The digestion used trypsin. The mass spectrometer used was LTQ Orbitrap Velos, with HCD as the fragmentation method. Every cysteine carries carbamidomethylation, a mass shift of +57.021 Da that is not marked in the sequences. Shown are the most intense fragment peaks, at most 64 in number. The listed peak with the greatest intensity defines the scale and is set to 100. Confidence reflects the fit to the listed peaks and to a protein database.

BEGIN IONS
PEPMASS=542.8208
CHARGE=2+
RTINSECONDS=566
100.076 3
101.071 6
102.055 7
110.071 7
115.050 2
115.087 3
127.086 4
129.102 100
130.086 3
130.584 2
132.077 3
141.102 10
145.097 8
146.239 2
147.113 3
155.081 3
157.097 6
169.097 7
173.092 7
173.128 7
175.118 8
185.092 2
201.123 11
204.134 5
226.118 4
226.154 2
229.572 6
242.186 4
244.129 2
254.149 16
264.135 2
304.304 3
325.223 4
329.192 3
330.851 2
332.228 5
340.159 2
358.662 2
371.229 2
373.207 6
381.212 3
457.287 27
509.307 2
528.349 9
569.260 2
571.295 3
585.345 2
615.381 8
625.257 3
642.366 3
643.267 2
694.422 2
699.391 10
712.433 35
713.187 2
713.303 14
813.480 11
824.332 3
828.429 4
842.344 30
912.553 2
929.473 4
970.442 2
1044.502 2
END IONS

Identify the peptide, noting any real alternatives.
ATVTPSPVKGK
Conf.: 99%

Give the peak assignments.
129.102: y1-H2O | 130.086: y1-NH3 | 145.097: a2 | 147.113: y1 | 155.081: b2-H2O | 173.092: b2 | 204.134: y2 | 254.149: b3-H2O | 325.223: int. PVK | 332.228: y3 | 373.207: b4 | 381.212: int. PSPV | 509.307: int. PSPVK | 528.349: y5 | 615.381: y6 | 694.422: y7-H2O | 712.433: y7 | 813.480: y8 | 912.553: y9

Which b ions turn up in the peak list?
b2 and b4.

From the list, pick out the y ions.
y1, y2, y3, y5, y6, y7, y8 and y9.